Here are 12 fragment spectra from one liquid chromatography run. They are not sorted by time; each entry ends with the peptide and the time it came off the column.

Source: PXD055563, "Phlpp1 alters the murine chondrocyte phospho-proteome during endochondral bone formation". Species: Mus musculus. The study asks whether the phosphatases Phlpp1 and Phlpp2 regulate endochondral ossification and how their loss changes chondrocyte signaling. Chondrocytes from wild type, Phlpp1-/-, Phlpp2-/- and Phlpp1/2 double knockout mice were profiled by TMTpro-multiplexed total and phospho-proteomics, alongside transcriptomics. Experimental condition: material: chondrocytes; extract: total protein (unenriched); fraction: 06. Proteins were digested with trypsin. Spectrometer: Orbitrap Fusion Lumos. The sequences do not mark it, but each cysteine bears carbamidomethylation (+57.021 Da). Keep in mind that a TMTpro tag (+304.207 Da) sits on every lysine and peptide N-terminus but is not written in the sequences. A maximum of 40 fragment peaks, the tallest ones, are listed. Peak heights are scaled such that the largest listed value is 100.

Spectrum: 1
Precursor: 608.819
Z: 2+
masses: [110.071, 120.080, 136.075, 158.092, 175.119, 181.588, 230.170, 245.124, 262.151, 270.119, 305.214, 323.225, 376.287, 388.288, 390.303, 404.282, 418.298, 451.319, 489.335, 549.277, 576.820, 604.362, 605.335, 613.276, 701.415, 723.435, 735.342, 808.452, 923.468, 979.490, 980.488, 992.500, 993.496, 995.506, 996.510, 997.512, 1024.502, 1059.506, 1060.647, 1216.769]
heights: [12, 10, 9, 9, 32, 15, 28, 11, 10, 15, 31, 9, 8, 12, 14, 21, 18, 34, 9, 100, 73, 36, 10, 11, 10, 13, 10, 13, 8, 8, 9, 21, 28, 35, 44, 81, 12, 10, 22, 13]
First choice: IADFGM[Oxidation]SR - firm
Peak annotations:
549.28  y5-CH4SO
576.82  parent-CH4SO^2+
604.36  b3
175.12  y1
305.21  intact tag
418.30  b1
390.30  a1
808.45  b5
1024.50  b7-H2O
613.28  y5
245.12  y2-NH3
120.08  immonium F
735.34  y7-CH4SO
262.15  y2
158.09  y1-NH3
489.34  b2
RT: 64.7 min

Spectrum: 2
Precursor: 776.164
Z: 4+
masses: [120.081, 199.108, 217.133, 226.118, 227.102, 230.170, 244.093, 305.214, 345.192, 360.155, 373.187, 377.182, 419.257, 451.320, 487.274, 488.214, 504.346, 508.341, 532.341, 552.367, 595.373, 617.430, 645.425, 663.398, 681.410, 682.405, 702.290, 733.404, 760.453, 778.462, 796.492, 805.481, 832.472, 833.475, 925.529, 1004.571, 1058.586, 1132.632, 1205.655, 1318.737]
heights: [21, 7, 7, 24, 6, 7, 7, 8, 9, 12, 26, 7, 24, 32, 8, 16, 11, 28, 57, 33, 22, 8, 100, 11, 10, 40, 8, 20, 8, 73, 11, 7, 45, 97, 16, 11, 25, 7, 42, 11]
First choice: NIIPFDQMTIDDLNEIFPETK - firm
Peak annotations:
645.43  b3
778.46  y4
532.34  b2
552.37  y2
451.32  y1
419.26  b1
120.08  immonium F
925.53  y5
488.21  internal PFDQ
360.16  internal PFD
663.40  y3-H2O
504.35  a2
1004.57  b6
681.41  y3
617.43  a3
305.21  intact tag
760.45  y4-H2O
244.09  internal DQ
1132.63  b7
199.11  internal PE-CO
227.10  internal PE
Probably co-isolated: IEEGVPQFLVLISSGK/3 at m/z 775.46, with y2 508.34, y3 595.37, y4 682.41, b4 733.40, b5 832.47
RT: 129.1 min

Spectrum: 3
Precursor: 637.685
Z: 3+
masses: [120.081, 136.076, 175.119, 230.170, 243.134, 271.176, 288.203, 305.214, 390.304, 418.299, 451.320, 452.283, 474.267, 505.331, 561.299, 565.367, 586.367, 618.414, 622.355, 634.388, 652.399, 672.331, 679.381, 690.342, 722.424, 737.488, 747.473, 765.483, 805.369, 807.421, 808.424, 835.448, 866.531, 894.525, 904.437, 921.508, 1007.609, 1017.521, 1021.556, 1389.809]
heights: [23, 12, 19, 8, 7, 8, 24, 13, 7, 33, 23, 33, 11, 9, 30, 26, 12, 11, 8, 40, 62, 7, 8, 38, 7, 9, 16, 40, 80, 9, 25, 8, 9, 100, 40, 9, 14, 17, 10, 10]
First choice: LFSLELVDESGEIR - firm
Peak annotations:
894.53  b5
805.37  y7
652.40  b3
904.44  y8
765.48  b4
634.39  b3-H2O
690.34  y6
418.30  b1
561.30  y5
565.37  b2
288.20  y2
120.08  immonium F
175.12  y1
1017.52  y9
747.47  b4-H2O
1007.61  b6
305.21  intact tag
474.27  y4
737.49  a4
866.53  a5
271.18  y2-NH3
390.30  a1
243.13  internal LE
672.33  y6-H2O
RT: 115.7 min

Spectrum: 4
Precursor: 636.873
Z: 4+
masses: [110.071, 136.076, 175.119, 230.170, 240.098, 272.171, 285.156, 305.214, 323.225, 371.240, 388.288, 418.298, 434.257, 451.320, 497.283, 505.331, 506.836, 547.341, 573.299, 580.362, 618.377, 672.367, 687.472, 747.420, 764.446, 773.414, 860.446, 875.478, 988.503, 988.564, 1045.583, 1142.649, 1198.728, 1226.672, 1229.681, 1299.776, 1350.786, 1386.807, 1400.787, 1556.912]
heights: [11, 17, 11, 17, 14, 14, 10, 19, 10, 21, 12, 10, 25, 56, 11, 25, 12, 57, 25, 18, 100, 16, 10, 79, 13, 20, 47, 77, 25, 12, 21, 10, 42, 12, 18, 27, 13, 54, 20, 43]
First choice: ELAEQLGLSTGEKEK - firm
Peak annotations:
618.38  b3
747.42  b4
875.48  b5
547.34  b2
451.32  y1
1386.81  y7
1556.91  y9
1198.73  y5
1299.78  y6
434.26  b1
1045.58  b7
305.21  intact tag
580.36  y2
506.84  y3^2+
988.56  b6
RT: 84.2 min

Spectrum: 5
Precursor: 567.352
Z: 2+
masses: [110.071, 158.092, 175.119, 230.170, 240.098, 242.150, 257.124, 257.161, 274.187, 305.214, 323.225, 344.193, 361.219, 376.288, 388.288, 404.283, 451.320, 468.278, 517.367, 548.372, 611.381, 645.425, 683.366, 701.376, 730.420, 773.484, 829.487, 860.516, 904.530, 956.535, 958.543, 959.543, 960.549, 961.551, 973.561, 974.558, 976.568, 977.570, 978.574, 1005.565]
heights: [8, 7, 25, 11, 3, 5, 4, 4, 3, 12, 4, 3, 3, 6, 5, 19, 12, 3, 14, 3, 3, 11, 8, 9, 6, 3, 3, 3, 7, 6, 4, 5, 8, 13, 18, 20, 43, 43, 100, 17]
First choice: VIQQSVR - firm
Peak annotations:
175.12  y1
404.28  b1
517.37  b2
305.21  intact tag
645.43  b3
158.09  y1-NH3
730.42  y6
376.29  a1
257.16  y2-NH3
274.19  y2
344.19  y3-NH3
860.52  b5
773.48  b4
361.22  y3
RT: 46.7 min

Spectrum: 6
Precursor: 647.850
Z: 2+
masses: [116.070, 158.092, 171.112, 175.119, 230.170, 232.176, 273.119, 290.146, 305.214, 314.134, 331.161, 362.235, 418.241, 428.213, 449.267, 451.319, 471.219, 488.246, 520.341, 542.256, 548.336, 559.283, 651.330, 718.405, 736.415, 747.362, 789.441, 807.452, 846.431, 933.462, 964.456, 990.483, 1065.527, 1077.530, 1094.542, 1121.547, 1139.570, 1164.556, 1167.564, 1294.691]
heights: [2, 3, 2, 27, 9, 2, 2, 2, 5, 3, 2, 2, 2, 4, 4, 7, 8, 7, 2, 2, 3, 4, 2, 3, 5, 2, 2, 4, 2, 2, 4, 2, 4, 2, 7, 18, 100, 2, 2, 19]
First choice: GSVTSAPTDR - firm
Peak annotations:
175.12  y1
1294.69  parent
471.22  y4-NH3
488.25  y4
736.42  b5
305.21  intact tag
449.27  b2
559.28  y5
807.45  b6
718.41  b5-H2O
548.34  b3
158.09  y1-NH3
314.13  internal PTD
747.36  y7
362.24  b1
846.43  y8
789.44  b6-H2O
273.12  y2-NH3
520.34  a3
933.46  y9
290.15  y2
542.26  y5-NH3
RT: 31.7 min

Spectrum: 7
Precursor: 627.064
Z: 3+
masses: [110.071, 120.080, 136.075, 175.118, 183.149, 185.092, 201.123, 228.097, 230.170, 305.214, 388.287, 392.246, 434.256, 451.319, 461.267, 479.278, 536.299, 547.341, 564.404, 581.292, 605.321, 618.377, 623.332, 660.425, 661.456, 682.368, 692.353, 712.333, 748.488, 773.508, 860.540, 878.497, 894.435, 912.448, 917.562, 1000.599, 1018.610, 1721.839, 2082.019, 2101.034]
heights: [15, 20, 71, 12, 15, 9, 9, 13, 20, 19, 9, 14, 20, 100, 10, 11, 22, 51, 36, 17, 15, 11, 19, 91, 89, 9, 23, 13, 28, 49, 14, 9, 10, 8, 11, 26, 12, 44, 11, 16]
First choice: ELILSGTLSPIK - firm
Peak annotations:
451.32  y1
660.43  b3
661.46  y3
547.34  b2
773.51  b4
564.40  y2
748.49  y4
1000.60  b7-H2O
434.26  b1
305.21  intact tag
860.54  b5
1018.61  b7
917.56  b6
185.09  internal SP
201.12  internal LS
RT: 107.2 min

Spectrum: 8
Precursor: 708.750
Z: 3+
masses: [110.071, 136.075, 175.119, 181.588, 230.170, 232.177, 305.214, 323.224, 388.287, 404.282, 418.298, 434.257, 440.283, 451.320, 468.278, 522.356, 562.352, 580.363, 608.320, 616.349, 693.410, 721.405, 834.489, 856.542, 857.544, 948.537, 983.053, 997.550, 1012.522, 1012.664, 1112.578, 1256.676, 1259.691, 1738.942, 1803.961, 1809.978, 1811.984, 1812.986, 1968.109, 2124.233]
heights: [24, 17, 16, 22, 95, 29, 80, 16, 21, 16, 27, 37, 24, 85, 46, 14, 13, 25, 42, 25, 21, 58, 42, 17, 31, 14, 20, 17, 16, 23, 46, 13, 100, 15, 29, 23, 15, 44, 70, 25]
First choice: ESSLLYDKEK - firm
Peak annotations:
451.32  y1
305.21  intact tag
721.41  b4
1112.58  b7
834.49  b5
608.32  b3
434.26  b1
2124.23  parent
580.36  y2
1012.66  y3
693.41  a4
997.55  b6
136.08  immonium Y
562.35  y2-H2O
RT: 70.8 min

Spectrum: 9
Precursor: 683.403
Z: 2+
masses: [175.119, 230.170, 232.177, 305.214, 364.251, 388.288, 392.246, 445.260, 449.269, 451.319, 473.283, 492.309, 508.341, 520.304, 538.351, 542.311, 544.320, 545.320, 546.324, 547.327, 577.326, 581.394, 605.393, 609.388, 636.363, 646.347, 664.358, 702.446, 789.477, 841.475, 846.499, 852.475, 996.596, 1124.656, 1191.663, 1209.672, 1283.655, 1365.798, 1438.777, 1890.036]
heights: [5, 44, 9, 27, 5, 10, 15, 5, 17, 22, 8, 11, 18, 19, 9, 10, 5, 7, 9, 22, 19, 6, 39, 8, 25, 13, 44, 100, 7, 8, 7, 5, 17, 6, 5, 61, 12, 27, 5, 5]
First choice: SGAGSPPGK - firm
Peak annotations:
702.45  y4
664.36  b5
605.39  y3
1365.80  parent
305.21  intact tag
636.36  a5
451.32  y1
577.33  b4
520.30  b3
508.34  y2
449.27  b2
392.25  b1
646.35  b5-H2O
492.31  a3
789.48  y5
846.50  y6
364.25  a1
Probably co-isolated: KGSDQAGADASK/3 at m/z 683.06, with y2 538.35, y3 609.39, y6 852.48, b4 996.60, b5 1124.66, b9 1438.78
RT: 37.0 min

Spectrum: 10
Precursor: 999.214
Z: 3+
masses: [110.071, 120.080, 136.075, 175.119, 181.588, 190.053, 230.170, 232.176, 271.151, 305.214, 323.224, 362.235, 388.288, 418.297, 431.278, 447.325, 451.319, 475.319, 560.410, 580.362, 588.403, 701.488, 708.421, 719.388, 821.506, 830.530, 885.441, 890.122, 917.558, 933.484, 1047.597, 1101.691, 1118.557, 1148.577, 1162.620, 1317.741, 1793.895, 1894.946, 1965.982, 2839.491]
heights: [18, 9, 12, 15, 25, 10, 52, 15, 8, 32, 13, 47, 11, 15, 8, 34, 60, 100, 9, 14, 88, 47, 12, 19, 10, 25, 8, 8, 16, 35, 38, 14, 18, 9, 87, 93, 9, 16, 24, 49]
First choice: GLLIESLATMETDNRPELQEK - firm
Peak annotations:
475.32  b2
1317.74  y8
588.40  b3
451.32  y1
701.49  b4
362.24  b1
1047.60  y6
447.33  a2
305.21  intact tag
830.53  b5
1965.98  y14
917.56  b6
1894.95  y13
580.36  y2
1101.69  b8
708.42  y3
821.51  y4
560.41  a3
1793.90  y12
271.15  internal NR
RT: 110.9 min

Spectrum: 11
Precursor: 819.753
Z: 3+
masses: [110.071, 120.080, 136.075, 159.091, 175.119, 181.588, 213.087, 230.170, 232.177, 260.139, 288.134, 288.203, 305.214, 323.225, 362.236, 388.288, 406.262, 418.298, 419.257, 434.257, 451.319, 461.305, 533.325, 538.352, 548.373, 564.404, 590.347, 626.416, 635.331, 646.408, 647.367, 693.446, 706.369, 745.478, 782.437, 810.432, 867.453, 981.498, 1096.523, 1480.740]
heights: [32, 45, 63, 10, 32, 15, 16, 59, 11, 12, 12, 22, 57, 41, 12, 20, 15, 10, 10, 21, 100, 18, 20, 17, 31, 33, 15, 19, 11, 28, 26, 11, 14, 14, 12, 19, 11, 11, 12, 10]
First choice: GVEGYGNDQTYFEEIK - firm
Peak annotations:
451.32  y1
136.08  immonium Y
305.21  intact tag
120.08  immonium F
564.40  y2
647.37  b4
810.43  b5
461.31  b2
590.35  b3
782.44  a5
1096.52  b8
362.24  b1
867.45  b6
981.50  b7
693.45  y3
RT: 90.4 min

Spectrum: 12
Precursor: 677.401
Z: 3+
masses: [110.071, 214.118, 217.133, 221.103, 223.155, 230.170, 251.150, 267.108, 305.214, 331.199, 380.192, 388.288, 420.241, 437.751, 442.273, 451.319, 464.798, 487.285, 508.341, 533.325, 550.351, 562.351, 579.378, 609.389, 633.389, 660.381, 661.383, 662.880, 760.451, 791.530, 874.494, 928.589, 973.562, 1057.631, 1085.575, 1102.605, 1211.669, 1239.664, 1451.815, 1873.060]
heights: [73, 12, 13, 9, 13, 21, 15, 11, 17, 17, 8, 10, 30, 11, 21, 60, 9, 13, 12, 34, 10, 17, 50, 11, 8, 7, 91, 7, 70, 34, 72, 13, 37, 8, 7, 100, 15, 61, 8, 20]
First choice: DLQVNVEHLVQK - firm
Peak annotations:
1102.61  b7
661.38  b3
110.07  immonium H
874.49  b5
760.45  b4
1239.66  b8
451.32  y1
579.38  y2
973.56  b6
533.33  b2
791.53  y4
420.24  b1
562.35  y2-NH3
305.21  intact tag
251.15  internal HL
1211.67  a8
223.16  internal HL-CO
928.59  y5
214.12  internal VN
267.11  internal EH
464.80  y5^2+
1057.63  y6
380.19  internal EHL
633.39  a3
1451.82  b10
1085.58  b7-NH3
RT: 88.2 min